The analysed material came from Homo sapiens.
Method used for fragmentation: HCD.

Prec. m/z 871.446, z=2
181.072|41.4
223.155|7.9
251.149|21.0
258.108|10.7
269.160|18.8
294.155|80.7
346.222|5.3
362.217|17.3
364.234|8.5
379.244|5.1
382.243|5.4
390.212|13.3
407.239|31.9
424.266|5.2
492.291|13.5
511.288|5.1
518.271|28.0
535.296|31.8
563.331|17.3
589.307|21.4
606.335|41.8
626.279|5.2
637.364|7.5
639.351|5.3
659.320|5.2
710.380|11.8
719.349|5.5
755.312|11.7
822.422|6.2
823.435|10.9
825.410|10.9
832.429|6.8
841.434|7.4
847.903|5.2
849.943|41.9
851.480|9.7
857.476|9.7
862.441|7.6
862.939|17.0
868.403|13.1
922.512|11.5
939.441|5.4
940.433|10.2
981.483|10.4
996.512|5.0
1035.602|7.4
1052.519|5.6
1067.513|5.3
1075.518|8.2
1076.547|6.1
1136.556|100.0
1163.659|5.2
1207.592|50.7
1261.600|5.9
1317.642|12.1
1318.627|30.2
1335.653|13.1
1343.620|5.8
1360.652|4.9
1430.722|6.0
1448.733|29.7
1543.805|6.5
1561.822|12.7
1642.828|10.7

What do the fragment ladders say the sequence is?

From precursor m/z 871.446 and charge 2+, the neutral mass comes to 1740.877 Da.

y series, read from the C-terminus, beginning at water plus a proton (19.018):
y2 269.160: +250.142 = perhaps H + L/I (order unknown)
y3 382.243: +113.083 = L/I
y4 511.288: +129.045 = E
y5 639.351: +128.063 = Q
y6 710.380: +71.029 = A
y7 825.410: +115.030 = D
y8 940.433: +115.023 = D
y10 1136.556: +196.123 = perhaps P + V (order unknown)
y11 1207.592: +71.036 = A
y12 1335.653: +128.061 = Q
y13 1448.733: +113.080 = L/I
y14 1561.822: +113.089 = L/I
End of the y ladder to MH+: 180.06 = H with the terminal +43.01

b series from the N-terminal end, starting value H+ (1.007):
b1 181.072: +180.065 = H with the terminal +43.01
b2 294.155: +113.083 = L/I
b3 407.239: +113.084 = L/I
b4 535.296: +128.057 = Q
b5 606.335: +71.039 = A
b 1360.652: +754.317 = residues not identified by this step
Going from the last b ion to the whole peptide (MH+ minus water): 363.22 = residues not identified by this step

That gives (carb)-HLLQA(196.123 Da)DDAQEL(250.142 Da); these steps do not settle the rest. Leu and Ile weigh the same, so both are written L.

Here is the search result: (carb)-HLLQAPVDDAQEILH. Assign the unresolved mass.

The gap of 196.123 is PV, calculated 196.121.
The gap of 250.142 is LH, calculated 250.143.
Peptide mass: 1740.879 Da (calculated).

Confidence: near certain, 99%
Assignments: [(181.072, "b1"), (251.149, "y2-H2O"), (258.108, "internal QE"), (269.160, "y2"), (294.155, "b2"), (364.234, "y3-H2O"), (379.244, "a3"), (382.243, "y3"), (407.239, "b3"), (511.288, "y4"), (518.271, "b4-NH3"), (535.296, "b4"), (589.307, "b5-NH3"), (606.335, "b5"), (626.279, "internal PVDDAQ"), (639.351, "y5"), (659.320, "y12-H2O++"), (710.380, "y6"), (825.410, "y7"), (862.441, "parent-H2O++"), (862.939, "parent-NH3++"), (940.433, "y8"), (1136.556, "y10"), (1207.592, "y11"), (1317.642, "y12-H2O"), (1318.627, "y12-NH3"), (1335.653, "y12"), (1343.620, "b12-NH3"), (1360.652, "b12"), (1430.722, "y13-H2O"), (1448.733, "y13"), (1543.805, "y14-H2O"), (1561.822, "y14")]